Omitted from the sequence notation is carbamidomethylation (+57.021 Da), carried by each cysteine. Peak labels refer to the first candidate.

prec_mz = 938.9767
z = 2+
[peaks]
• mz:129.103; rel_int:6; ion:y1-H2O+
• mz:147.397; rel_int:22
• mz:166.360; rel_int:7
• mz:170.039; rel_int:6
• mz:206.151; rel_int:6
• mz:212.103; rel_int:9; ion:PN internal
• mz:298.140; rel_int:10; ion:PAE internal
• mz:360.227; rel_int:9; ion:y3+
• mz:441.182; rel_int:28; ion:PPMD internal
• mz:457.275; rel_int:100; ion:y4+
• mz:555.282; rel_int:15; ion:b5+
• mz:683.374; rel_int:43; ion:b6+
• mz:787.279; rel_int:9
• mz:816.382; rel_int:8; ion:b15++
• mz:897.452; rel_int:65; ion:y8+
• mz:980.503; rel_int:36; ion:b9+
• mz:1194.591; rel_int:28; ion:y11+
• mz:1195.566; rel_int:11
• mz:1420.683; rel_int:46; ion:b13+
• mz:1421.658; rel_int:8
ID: KPAEEKPAEPPMDPNVK
Assignment confidence: very likely, 90%
Molecular formula: C82H133N21O27S
Explained intensity: 85%
Backbone bonds with an ion: 6 of 16
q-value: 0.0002
Precursor neutral mass: 1875.939 Da
Residues whose order the peaks leave open: K1-E5, P7-E9, P10-D13, V16-K17

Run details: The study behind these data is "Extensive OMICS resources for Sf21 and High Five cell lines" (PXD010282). The study's record names Spodoptera frugiperda and Trichoplusia ni. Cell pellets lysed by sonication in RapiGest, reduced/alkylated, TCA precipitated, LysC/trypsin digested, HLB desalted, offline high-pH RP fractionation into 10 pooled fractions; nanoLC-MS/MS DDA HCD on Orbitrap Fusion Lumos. Digestion protease: trypsin. Fragments with a clear isotope pattern were recalculated as singly charged ions.